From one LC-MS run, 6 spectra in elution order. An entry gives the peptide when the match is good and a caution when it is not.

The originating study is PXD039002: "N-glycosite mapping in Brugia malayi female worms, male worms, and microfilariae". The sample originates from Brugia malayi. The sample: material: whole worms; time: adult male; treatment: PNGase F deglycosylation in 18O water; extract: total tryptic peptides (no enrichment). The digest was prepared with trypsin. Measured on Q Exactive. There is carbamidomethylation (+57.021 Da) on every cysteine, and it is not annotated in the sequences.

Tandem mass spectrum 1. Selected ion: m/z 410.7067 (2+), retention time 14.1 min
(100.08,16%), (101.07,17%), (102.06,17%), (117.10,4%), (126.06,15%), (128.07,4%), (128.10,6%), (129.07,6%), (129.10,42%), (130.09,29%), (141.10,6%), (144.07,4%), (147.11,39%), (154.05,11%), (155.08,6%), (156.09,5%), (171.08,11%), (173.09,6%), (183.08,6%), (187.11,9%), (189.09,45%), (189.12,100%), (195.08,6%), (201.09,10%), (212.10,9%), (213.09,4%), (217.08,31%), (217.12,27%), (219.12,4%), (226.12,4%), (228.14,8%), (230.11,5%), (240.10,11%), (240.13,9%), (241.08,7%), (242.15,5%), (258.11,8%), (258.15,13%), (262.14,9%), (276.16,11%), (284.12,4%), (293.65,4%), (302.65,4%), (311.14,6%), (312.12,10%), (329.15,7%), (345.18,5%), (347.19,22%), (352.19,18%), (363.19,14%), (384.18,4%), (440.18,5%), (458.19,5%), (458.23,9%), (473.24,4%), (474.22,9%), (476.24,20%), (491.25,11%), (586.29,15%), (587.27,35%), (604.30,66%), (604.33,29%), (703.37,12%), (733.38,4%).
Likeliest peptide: SELQTDK
Estimated confidence: 98%
Chemical formula: C33H57N9O15 | Precursor mass error: +1.7 ppm | Intensity explained: 34% | Taxon: Brugia malayi | Residues whose order the peaks leave open: none
Marked peaks:
(100.08,16%) (unassigned), (101.07,17%) (Imm-Q), (102.06,17%) (Imm-E), (117.10,4%) (unassigned), (126.06,15%) (unassigned), (128.07,4%) (unassigned), (128.10,6%) (unassigned), (129.07,6%) (unassigned), (129.10,42%) (y1-H2O+), (130.09,29%) (y1-NH3+), (141.10,6%) (unassigned), (144.07,4%) (unassigned), (147.11,39%) (y1+), (154.05,11%) (unassigned), (155.08,6%) (unassigned), (156.09,5%) (unassigned), (171.08,11%) (unassigned), (173.09,6%) (unassigned), (183.08,6%) (unassigned), (187.11,9%) (unassigned), (189.09,45%) (a2+), (189.12,100%) (unassigned), (195.08,6%) (unassigned), (201.09,10%) (unassigned), (212.10,9%) (unassigned), (213.09,4%) (unassigned), (217.08,31%) (b2+), (217.12,27%) (unassigned), (219.12,4%) (unassigned), (226.12,4%) (unassigned), (228.14,8%) (unassigned), (230.11,5%) (unassigned), (240.10,11%) (unassigned), (240.13,9%) (unassigned), (241.08,7%) (unassigned), (242.15,5%) (unassigned), (258.11,8%) (unassigned), (258.15,13%) (unassigned), (262.14,9%) (y2+), (276.16,11%) (unassigned), (284.12,4%) (unassigned), (293.65,4%) (unassigned), (302.65,4%) (unassigned), (311.14,6%) (unassigned), (312.12,10%) (unassigned), (329.15,7%) (unassigned), (345.18,5%) (y3-H2O+), (347.19,22%) (unassigned), (352.19,18%) (unassigned), (363.19,14%) (y3+), (384.18,4%) (unassigned), (440.18,5%) (unassigned), (458.19,5%) (unassigned), (458.23,9%) (b4+), (473.24,4%) (y4-H2O+), (474.22,9%) (y4-NH3+), (476.24,20%) (unassigned), (491.25,11%) (y4+), (586.29,15%) (unassigned), (587.27,35%) (unassigned), (604.30,66%) (unassigned), (604.33,29%) (y5+), (703.37,12%) (unassigned), (733.38,4%) (y6+).

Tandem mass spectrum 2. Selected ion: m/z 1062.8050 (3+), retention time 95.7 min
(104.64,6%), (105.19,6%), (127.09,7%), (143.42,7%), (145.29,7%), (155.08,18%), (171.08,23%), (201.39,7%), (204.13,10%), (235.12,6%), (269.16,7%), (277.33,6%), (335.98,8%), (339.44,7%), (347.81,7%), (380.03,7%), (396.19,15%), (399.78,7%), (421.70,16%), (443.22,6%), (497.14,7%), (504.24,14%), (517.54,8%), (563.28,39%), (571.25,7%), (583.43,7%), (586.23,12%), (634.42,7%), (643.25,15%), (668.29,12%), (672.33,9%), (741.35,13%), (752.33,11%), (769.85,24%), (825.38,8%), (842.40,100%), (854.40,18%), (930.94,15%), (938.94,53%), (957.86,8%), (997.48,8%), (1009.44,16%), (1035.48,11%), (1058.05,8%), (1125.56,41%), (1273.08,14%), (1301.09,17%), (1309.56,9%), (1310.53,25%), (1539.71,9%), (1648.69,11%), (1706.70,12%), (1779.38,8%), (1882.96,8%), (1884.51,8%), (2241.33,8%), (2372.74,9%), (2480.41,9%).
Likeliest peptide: no confident match

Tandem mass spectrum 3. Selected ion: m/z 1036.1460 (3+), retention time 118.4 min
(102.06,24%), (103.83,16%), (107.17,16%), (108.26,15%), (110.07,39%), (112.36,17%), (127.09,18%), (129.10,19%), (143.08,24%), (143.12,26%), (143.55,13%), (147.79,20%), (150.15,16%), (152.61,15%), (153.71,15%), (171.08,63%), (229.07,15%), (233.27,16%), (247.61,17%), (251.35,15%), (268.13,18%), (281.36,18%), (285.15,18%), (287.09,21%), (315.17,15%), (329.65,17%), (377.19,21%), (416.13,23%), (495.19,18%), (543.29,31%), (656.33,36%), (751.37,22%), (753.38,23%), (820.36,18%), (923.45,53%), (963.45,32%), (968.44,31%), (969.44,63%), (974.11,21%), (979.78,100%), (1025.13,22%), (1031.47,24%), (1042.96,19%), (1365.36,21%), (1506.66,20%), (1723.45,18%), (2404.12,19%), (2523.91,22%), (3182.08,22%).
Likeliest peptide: no confident match

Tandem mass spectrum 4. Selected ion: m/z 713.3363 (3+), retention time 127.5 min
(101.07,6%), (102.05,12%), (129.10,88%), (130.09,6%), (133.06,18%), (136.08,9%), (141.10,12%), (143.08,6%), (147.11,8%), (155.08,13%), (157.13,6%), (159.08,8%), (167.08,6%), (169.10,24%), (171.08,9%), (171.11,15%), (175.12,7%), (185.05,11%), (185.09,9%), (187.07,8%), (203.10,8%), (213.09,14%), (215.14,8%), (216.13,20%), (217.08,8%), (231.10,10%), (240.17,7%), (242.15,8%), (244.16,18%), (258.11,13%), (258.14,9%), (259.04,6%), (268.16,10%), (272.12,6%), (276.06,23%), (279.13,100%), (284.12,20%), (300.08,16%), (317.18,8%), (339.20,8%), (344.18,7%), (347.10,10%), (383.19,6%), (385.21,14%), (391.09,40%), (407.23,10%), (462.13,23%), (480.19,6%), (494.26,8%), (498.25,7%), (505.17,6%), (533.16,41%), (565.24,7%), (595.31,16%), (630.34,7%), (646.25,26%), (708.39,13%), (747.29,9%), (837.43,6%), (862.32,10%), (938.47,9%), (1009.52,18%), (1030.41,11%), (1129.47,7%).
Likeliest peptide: unknown

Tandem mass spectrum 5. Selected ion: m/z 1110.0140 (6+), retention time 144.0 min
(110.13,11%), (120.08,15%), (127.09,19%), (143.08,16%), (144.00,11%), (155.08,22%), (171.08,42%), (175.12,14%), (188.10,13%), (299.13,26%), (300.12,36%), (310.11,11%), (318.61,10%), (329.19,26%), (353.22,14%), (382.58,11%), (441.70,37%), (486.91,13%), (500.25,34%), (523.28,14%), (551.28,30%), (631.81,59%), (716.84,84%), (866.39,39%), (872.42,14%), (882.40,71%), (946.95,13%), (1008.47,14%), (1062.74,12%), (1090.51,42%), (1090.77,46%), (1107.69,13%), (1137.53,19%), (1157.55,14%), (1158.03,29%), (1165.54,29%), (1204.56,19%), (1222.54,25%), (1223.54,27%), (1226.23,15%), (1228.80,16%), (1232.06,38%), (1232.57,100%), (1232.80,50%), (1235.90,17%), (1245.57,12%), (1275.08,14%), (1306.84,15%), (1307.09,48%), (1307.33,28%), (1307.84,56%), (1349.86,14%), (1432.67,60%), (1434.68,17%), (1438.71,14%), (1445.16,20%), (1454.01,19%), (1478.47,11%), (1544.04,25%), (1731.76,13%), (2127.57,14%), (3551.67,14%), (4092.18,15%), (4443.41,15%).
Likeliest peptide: unassigned

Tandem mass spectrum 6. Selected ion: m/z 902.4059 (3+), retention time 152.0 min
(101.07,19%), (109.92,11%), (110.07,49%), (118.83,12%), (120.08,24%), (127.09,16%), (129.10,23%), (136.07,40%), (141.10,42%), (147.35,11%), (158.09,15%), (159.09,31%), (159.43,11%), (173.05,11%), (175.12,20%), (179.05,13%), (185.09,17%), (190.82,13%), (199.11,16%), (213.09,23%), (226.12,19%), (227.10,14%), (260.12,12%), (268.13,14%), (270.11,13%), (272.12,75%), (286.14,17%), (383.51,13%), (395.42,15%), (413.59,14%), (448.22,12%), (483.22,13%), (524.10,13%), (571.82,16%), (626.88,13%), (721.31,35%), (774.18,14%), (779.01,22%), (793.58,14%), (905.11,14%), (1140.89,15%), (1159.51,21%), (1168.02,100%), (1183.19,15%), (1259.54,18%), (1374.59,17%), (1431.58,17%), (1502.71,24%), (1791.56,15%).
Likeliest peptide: no peptide assigned